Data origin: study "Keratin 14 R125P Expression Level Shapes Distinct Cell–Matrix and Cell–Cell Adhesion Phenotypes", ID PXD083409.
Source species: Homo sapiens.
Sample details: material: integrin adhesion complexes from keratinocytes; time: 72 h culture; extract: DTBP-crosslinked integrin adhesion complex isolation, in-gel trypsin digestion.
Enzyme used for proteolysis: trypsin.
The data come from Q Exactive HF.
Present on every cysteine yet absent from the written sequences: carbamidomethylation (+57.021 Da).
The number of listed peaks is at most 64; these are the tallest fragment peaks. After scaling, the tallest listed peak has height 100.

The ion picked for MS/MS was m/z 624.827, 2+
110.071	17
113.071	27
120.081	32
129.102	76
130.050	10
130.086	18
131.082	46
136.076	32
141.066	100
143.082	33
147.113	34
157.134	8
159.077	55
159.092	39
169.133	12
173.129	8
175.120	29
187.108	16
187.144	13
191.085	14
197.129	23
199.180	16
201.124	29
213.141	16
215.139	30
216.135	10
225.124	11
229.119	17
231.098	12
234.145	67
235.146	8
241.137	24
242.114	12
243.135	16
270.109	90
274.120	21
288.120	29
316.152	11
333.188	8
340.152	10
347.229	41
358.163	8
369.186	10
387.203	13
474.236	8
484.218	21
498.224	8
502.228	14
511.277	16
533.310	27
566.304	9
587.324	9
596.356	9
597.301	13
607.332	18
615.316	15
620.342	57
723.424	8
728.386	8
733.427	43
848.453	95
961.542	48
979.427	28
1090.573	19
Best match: GTELDLSWISK
Est. probability: 0.99
PTMs: none
Formula: C56H89N13O19
Explained intensity: 69%
Backbone bonds with an ion: 9 of 10
Protein: Deoxyribose-phosphate aldolase (DERA, Q9Y315)
Residues: 7-17
Taxon: Homo sapiens
Measured neutral mass: 1247.639 Da
Order not fixed by the main ion series: G1-T2
Peak annotations:
129.102 y1-H2O
130.086 y1-NH3
131.082 a2
141.066 b2-H2O
147.113 y1
159.077 b2
159.092 imm(W)
173.129 int. LS-CO
201.124 int. LS
215.139 int. EL-CO
216.135 y2-H2O
225.124 int. EL-H2O
229.119 int. LD
231.098 int. TE
234.145 y2
235.146 y2+i
243.135 int. EL
270.109 b3-H2O
274.120 int. SW
288.120 b3
316.152 int. DLS
340.152 int. ELD-H2O
347.229 y3
358.163 int. ELD
387.203 int. LSW
474.236 int. SWIS
498.224 b5-H2O
502.228 int. DLSW
533.310 y4
620.342 y5
733.427 y6
848.453 y7
961.542 y8
1090.573 y9